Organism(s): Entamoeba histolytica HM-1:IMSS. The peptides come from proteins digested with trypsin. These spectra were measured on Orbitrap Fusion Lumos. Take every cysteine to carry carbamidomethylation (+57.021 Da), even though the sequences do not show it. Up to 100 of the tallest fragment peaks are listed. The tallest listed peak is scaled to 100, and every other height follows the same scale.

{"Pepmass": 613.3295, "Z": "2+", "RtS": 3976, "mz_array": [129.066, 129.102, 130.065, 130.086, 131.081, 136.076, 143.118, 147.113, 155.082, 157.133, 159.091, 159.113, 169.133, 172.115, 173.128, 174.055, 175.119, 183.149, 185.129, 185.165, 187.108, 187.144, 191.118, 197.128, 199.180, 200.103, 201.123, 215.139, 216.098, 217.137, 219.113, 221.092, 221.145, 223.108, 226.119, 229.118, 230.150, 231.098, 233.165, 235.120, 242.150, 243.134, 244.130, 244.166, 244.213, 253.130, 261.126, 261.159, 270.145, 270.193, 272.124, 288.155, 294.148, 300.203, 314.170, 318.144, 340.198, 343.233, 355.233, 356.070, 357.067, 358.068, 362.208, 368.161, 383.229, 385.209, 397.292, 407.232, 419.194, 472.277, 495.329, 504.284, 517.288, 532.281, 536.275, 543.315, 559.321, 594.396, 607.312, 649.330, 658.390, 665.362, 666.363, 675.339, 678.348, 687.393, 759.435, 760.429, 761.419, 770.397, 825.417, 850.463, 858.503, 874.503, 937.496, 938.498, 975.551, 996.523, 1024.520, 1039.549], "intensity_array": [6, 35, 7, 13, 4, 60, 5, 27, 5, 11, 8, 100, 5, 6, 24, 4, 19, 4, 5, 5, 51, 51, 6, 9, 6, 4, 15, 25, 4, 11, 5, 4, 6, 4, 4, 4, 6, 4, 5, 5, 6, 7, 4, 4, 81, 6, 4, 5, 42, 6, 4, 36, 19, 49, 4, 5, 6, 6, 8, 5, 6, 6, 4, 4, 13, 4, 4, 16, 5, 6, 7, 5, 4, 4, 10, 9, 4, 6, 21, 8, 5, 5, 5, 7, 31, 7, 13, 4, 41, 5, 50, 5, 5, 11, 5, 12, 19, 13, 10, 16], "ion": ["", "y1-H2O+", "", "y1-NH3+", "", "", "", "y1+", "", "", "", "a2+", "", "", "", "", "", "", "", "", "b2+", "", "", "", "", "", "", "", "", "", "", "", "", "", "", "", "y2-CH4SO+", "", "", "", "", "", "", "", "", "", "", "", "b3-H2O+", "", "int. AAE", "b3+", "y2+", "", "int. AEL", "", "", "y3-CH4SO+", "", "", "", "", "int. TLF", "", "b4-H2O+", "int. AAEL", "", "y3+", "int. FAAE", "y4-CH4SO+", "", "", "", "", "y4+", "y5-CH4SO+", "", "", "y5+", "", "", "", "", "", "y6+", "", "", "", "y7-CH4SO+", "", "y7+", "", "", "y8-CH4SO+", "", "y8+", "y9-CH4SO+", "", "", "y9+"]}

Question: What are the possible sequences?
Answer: {"SVTLFAAELM[+15.9949]K": 0.99}

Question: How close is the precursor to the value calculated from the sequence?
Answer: The deviation from the calculated m/z of 613.3285 is +1.7 ppm.

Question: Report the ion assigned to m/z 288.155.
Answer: The peak at m/z 288.155 is the ion b3+, which here means the first 3 residues (SVT), charge 1+.